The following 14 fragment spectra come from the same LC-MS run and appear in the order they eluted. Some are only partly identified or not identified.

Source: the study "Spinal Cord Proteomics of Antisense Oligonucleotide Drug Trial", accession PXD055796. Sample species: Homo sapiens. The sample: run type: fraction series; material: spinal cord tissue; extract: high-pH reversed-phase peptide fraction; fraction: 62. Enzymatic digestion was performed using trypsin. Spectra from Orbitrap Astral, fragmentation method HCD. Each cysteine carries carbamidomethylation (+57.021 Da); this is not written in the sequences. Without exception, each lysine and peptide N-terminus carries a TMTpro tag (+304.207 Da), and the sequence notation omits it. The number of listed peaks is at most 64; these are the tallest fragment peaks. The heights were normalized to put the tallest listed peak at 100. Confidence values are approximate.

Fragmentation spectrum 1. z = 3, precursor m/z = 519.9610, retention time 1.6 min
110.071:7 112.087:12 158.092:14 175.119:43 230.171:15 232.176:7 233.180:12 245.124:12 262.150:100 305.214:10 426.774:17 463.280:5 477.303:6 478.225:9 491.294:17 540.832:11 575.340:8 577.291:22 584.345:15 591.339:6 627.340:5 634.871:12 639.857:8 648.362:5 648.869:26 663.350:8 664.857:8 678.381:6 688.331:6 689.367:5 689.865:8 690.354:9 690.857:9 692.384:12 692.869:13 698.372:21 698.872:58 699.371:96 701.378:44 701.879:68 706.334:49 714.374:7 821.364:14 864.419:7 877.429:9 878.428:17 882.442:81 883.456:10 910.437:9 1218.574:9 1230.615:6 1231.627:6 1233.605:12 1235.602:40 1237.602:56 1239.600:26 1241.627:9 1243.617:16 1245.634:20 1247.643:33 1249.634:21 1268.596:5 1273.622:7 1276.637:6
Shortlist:
  KDEVSESR: very strong, 99%
Mods: only the fixed ones
Mass error: -2.8 ppm
Explained intensity: 32%
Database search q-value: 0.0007
Organism: Homo sapiens
Observed mass: 1556.861 Da
Residues the ladder does not order: none
Labelled peaks: 262.150 = y2, 706.334 = y6, 175.119 = y1, 648.869 = b6^2, 577.291 = y5, 491.294 = b3^2, 426.774 = b2^2, 584.345 = b5^2, 821.364 = y7, 158.092 = y1-NH3, 692.384 = b7^2, 245.124 = y2-NH3, 112.087 = imm. R-NH3, 540.832 = b4^2, 305.214 = whole tag, 478.225 = y4, 639.857 = b6-H2O^2, 575.340 = b5-H2O^2, 688.331 = y6-H2O

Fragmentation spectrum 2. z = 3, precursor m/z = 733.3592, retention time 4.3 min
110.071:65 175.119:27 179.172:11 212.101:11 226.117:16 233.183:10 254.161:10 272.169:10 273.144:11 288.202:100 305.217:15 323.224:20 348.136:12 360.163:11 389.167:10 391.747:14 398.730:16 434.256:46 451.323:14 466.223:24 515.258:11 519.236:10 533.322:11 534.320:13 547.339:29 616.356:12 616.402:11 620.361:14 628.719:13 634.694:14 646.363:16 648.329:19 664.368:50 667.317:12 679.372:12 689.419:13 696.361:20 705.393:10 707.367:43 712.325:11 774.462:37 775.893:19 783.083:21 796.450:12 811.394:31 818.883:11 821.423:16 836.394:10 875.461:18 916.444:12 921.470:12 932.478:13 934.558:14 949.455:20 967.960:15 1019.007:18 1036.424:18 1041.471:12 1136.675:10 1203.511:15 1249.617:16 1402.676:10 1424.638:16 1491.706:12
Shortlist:
  EICPAGPGYHYSASDLR isolated at M+1: very strong, 99%
Mods: only the fixed ones
Explained intensity: 39%
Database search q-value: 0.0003
Organism: Homo sapiens
Observed mass: 2197.056 Da (M+1 peak)
Residues the ladder does not order: P4-A5, P7-Y9, A13-D15
Labelled peaks: 288.202 = y2, 110.071 = imm. H, 434.256 = b1, 707.367 = b3, 811.394 = y7, 547.339 = b2, 175.119 = y1, 648.329 = y6, 875.461 = b5, 1249.617 = b9, 226.117 = internal PAG, 932.478 = b6, 679.372 = a3, 212.101 = internal GPG, 818.883 = b12^2

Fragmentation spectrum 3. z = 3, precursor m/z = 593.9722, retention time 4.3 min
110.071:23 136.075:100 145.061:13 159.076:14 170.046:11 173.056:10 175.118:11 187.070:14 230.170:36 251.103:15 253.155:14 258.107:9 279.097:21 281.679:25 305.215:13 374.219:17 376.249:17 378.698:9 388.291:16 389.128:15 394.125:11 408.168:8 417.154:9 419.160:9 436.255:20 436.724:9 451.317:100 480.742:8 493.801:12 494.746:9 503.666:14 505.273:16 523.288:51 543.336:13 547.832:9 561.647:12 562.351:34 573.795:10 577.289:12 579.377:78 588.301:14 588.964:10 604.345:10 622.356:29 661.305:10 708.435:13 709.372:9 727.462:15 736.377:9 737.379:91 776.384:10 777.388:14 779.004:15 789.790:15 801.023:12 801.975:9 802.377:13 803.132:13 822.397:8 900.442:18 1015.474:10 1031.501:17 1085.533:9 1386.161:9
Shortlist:
  MSVDYN[Deamidated]GEQK: strong, 90%
Mods: deamidation on N6
Mass error: -3.3 ppm
Explained intensity: 60%
Organism: Homo sapiens
Observed mass: 1778.895 Da
Residues the ladder does not order: G7-E8
Labelled peaks: 136.075 = imm. Y, 451.317 = y1, 737.379 = b4, 579.377 = y2, 523.288 = b2, 562.351 = y2-NH3, 622.356 = b3, 281.679 = y2-NH3^2, 279.097 = internal DY, 436.255 = b1, 900.442 = b5, 374.219 = y4-H2O^2, 505.273 = b2-H2O, 251.103 = internal DY-CO, 187.070 = internal GE, 588.301 = p-NH3^3, 159.076 = internal GE-CO, 305.215 = whole tag, 145.061 = internal N[Deamidated]G-CO, 394.125 = internal DYN[Deamidated], 1015.474 = b6, 173.056 = internal N[Deamidated]G, 604.345 = b3-H2O, 258.107 = internal EQ

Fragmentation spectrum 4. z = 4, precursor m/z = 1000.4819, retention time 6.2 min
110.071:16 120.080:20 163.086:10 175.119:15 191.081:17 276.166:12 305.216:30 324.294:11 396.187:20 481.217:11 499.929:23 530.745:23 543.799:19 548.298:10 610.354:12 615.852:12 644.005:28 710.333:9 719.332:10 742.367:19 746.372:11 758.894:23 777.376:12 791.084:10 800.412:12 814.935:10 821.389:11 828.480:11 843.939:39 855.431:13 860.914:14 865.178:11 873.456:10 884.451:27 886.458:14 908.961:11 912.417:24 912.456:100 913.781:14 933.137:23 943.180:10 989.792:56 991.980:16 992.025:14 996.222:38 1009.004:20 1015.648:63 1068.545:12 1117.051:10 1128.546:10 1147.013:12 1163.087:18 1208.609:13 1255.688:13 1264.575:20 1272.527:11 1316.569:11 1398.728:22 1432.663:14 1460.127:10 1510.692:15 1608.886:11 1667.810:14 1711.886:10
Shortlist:
  KFDEGEN[Deamidated]SLGQNSFSTTNNVCNQNQEIASR isolated at M+1: weak, 50%
Observed mass: 3997.898 Da (M+1 peak)
Labelled peaks: 843.939 = b10^2, 305.216 = whole tag, 758.894 = b8^2, 120.080 = imm. F, 175.119 = y1, 1432.663 = y12, 1117.051 = b15-NH3^2

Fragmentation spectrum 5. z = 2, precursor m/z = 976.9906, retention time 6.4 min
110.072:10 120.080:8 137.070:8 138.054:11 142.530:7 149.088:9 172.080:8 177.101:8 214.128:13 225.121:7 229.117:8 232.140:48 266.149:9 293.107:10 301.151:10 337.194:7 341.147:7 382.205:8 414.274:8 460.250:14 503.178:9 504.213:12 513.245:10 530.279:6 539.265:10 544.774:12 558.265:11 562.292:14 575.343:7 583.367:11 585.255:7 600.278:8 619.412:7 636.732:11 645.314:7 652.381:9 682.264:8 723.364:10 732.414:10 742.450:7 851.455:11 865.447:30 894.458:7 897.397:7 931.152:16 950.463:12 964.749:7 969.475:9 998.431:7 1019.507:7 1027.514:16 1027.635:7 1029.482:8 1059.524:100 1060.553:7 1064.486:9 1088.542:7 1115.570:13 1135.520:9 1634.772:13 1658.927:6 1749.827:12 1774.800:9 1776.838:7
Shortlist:
  FNNVDGHLYELDGR: weak, 40%
Observed mass: 1951.967 Da
Labelled peaks: 1059.524 = y9, 232.140 = y2, 865.447 = y7, 460.250 = y4, 214.128 = y2-H2O, 544.774 = b7^2, 110.072 = imm. H, 120.080 = imm. F, 1088.542 = b7, 1060.553 = a7, 894.458 = b5

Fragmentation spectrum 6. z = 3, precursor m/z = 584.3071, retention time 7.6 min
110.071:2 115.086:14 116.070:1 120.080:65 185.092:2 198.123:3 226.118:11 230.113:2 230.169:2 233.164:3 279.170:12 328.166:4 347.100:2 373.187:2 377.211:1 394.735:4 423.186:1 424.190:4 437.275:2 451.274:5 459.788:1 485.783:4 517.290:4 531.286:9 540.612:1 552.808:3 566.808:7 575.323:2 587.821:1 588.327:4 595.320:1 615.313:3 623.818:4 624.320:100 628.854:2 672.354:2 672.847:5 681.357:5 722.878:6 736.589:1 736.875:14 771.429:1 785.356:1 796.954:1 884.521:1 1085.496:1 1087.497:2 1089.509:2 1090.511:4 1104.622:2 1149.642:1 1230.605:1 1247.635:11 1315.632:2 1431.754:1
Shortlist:
  RPTEICADPQFI: very strong, 99%
Mods: only the fixed ones
Mass error: -2.8 ppm
Explained intensity: 72%
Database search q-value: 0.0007
Organism: Homo sapiens
Observed mass: 1749.899 Da
Residues the ladder does not order: R1-E4, F11-I12
Labelled peaks: 624.320 = b8^2, 120.080 = imm. F, 736.875 = b10^2, 279.170 = y2, 226.118 = internal PQ, 1247.635 = b8, 531.286 = b6^2, 566.808 = b7^2, 451.274 = b5^2, 672.847 = b9^2, 394.735 = b4^2, 615.313 = b8-H2O^2, 198.123 = internal PQ-CO, 347.100 = internal CAD, 373.187 = internal PQF, 771.429 = b4-NH3, 884.521 = b5-NH3, 1230.605 = b8-NH3

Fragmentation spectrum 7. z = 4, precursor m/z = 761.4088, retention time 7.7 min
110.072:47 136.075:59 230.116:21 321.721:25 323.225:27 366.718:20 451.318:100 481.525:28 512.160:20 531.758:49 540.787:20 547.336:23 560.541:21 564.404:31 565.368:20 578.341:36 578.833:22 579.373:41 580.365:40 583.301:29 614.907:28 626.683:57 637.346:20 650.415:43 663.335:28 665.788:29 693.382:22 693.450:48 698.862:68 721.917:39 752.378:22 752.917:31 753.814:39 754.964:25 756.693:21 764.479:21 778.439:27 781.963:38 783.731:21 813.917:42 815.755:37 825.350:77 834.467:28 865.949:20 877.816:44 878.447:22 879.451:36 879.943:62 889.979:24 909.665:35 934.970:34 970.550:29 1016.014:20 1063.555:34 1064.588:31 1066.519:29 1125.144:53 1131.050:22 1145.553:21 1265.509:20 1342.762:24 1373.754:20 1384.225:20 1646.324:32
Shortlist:
  AINSSGLAHVENEEQYTQALEK isolated at M+3: moderate, 75%
Observed mass: 3041.606 Da (M+3 peak)
Labelled peaks: 451.318 = y1, 698.862 = y9-NH3^2, 136.075 = imm. Y, 693.450 = y3, 110.072 = imm. H, 813.917 = b13^2, 580.365 = y2, 834.467 = b6, 878.447 = b14^2, 578.833 = y7^2, 764.479 = y4

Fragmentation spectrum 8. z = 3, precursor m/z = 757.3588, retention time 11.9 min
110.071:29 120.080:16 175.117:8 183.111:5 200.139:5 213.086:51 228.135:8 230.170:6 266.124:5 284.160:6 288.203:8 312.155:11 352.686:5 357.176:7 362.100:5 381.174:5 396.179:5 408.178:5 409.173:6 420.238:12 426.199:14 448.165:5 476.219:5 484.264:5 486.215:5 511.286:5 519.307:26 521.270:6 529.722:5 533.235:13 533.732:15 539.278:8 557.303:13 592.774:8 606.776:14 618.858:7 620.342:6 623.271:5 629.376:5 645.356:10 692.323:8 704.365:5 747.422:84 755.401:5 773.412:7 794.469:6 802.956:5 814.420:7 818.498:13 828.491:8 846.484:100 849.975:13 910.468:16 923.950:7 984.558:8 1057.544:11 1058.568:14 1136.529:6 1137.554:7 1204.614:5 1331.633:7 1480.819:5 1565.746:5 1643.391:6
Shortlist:
  DHFMDDFFHQVEEIR isolated at M+1: very strong, 99%
Mods: only the fixed ones
Explained intensity: 28%
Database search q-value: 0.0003
Organism: Homo sapiens
Observed mass: 2269.055 Da (M+1 peak)
Residues the ladder does not order: M4-D6, V11-E13
Labelled peaks: 110.071 = imm. H, 910.468 = y7, 120.080 = imm. F, 533.732 = b6^2 isotope, 606.776 = b7^2, 533.235 = b6^2, 557.303 = b2, 420.238 = b1, 1057.544 = y8, 645.356 = y5, 288.203 = y2, 175.117 = y1, 773.412 = y6, 357.176 = internal QVE, 362.100 = internal MDD, 352.686 = b3^2, 755.401 = y6-H2O, 486.215 = internal QVEE, 1204.614 = y9, 704.365 = b3

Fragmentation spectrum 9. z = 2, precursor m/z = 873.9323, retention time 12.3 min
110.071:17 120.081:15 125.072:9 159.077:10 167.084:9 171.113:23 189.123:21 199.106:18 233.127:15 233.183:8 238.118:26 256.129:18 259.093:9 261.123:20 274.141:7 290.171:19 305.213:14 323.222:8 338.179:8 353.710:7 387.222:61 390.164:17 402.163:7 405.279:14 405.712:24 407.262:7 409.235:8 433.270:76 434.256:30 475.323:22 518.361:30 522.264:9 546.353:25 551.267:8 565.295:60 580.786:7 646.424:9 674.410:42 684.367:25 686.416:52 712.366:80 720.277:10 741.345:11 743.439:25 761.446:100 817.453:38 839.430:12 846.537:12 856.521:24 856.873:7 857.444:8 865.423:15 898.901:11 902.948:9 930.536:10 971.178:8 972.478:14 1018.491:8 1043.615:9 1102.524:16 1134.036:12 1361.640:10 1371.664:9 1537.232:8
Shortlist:
  EMFPYEASTPTGI: very strong, 99%
Mods: only the fixed ones
Mass error: -0.4 ppm
Explained intensity: 34%
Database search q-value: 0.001
Organism: Homo sapiens
Observed mass: 1745.850 Da
Residues the ladder does not order: P4-Y5, E6-T9, G12-I13
Labelled peaks: 712.366 = b3, 387.222 = y4, 565.295 = b2, 434.256 = b1, 238.118 = internal PTG-H2O, 684.367 = a3, 171.113 = y2-H2O, 189.123 = y2, 290.171 = y3, 256.129 = internal PTG, 390.164 = internal PYE, 865.423 = p-NH3^2, 120.081 = imm. F, 305.213 = whole tag, 972.478 = b5

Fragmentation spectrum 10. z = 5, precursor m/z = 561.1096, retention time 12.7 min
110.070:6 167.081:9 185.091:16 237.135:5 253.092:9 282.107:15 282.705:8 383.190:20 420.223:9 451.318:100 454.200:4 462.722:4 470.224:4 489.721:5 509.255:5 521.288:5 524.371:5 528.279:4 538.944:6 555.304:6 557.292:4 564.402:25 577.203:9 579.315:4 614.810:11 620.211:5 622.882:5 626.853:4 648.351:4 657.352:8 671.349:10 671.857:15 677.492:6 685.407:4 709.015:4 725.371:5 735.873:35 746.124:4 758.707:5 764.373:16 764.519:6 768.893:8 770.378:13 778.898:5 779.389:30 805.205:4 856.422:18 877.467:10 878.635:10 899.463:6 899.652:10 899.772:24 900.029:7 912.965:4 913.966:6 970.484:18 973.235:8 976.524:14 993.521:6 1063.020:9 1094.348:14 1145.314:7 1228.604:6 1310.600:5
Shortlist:
  DTQDIVHDLESPGIDPSIIK isolated at M+1: very strong, 99%
Mods: only the fixed ones
Explained intensity: 62%
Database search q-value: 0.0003
Organism: Homo sapiens
Observed mass: 2800.512 Da (M+1 peak)
Residues the ladder does not order: D1-T2, Q3-D4, P12-G13
Labelled peaks: 451.318 = y1, 735.873 = b10^2, 779.389 = b11^2, 564.402 = y2, 383.190 = internal PGID, 970.484 = b15^2, 856.422 = b13^2, 764.373 = b4, 185.091 = internal SP, 671.857 = b9^2 isotope, 976.524 = b6, 770.378 = b11-H2O^2, 614.810 = b8^2, 877.467 = b5, 671.349 = b9^2, 253.092 = internal HD, 167.081 = internal SP-H2O, 282.705 = y2^2, 764.519 = y4, 110.070 = imm. H, 1228.604 = b8, 677.492 = y3, 237.135 = internal VH, 521.288 = b2, 557.292 = b7^2, 912.965 = b14^2

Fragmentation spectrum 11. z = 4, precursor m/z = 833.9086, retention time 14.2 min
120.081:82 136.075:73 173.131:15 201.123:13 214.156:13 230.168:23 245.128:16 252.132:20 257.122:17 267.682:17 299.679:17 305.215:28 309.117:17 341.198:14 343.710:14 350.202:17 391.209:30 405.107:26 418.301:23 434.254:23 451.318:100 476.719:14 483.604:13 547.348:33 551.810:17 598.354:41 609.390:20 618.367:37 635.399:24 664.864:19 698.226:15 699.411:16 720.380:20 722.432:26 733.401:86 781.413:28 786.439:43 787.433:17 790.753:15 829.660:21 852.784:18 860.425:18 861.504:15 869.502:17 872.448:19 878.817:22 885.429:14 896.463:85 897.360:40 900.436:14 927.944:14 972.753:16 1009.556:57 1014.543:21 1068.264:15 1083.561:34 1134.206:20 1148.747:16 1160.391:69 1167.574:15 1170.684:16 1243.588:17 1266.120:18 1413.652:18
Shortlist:
  ELADYLCEDAQQLSLEDTFSTM[Oxidation]K isolated at M+1: very strong, 99%
Mods: oxidation on M22
Explained intensity: 53%
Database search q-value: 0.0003
Organism: Homo sapiens
Observed mass: 3331.605 Da (M+1 peak)
Residues the ladder does not order: C7-D9, A10-F19
Labelled peaks: 451.318 = y1, 733.401 = b4, 896.463 = b5, 120.081 = imm. F, 136.075 = imm. Y, 1009.556 = b6, 786.439 = y4, 598.354 = y2, 618.367 = b3, 547.348 = b2, 305.215 = whole tag, 722.432 = y4-CH4SO, 405.107 = internal CED, 635.399 = y3-CH4SO, 434.254 = b1, 1413.652 = b9, 869.502 = y5-CH4SO, 257.122 = internal QQ, 299.679 = y2^2, 350.202 = y3^2, 267.682 = y2-CH4SO^2, 699.411 = y3, 341.198 = y3-H2O^2, 201.123 = internal LS

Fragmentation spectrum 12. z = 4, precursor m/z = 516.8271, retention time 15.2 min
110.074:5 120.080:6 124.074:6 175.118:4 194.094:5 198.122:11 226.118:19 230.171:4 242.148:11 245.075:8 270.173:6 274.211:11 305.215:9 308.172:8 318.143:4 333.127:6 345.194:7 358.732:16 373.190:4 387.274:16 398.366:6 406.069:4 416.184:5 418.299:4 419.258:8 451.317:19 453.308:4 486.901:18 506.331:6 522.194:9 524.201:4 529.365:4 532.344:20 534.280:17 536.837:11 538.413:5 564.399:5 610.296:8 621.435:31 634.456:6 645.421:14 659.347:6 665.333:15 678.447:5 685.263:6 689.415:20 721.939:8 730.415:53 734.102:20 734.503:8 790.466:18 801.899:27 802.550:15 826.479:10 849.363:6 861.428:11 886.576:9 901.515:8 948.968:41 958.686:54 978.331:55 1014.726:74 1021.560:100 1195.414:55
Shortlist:
  NLIAAVAPGAFLGLK isolated at M+1: strong, 90%
Mods: only the fixed ones
Explained intensity: 13%
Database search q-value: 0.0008
Organism: Homo sapiens
Observed mass: 2063.279 Da (M+1 peak)
Residues the ladder does not order: A4-V6, A7-F11
Labelled peaks: 621.435 = y3, 532.344 = b2, 451.317 = y1, 645.421 = b3, 305.215 = whole tag, 886.576 = b6, 419.258 = b1, 734.503 = y4, 120.080 = imm. F, 564.399 = y2

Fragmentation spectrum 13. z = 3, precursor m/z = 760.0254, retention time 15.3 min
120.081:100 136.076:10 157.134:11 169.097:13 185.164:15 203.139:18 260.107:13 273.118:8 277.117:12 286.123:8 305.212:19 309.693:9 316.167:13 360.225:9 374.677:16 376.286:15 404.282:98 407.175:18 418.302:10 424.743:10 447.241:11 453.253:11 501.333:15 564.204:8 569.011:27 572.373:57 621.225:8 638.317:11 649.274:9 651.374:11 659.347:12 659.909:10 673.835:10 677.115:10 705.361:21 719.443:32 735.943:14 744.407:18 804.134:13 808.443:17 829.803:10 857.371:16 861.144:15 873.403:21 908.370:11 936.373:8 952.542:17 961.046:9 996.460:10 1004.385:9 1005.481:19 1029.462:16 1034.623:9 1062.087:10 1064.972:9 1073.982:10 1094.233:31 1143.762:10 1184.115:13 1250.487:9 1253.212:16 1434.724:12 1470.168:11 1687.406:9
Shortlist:
  VPAFEGDDGFCVFESNAI: moderate, 80%
Observed mass: 2277.054 Da
Labelled peaks: 120.081 = imm. F, 404.282 = b1, 572.373 = b3, 719.443 = b4, 305.212 = whole tag, 203.139 = y2, 407.175 = internal FCV, 376.286 = a1, 501.333 = b2, 316.167 = internal PAF, 273.118 = internal SNA

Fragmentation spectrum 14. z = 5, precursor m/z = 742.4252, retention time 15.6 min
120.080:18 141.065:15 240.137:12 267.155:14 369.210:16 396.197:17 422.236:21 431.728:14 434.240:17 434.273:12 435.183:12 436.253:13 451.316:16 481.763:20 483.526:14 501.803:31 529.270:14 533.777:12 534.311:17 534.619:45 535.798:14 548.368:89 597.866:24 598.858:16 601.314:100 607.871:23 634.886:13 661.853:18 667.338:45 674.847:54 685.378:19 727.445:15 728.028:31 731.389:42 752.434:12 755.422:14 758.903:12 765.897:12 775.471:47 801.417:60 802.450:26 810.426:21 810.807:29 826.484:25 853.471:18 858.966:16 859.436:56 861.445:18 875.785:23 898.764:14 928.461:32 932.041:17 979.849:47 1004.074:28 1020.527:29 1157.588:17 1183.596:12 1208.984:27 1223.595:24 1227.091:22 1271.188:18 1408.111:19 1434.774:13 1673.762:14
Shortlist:
  FGHSQTPAAFLSALLPSQPPPAAVNALGLPK isolated at M+2: strong, 90%
Mods: only the fixed ones
Explained intensity: 29%
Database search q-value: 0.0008
Organism: Homo sapiens
Observed mass: 3707.090 Da (M+2 peak)
Residues the ladder does not order: F1-Q5, T6-A9, S12-A13, L14-L29
Labelled peaks: 601.314 = b9^2, 548.368 = y2, 801.417 = b13-H2O^2, 674.847 = b10^2, 731.389 = b11^2, 810.426 = b13^2, 120.080 = imm. F, 861.445 = b5, 434.240 = internal PPPAA, 451.316 = y1, 436.253 = internal PPAAV, 765.897 = b12-H2O^2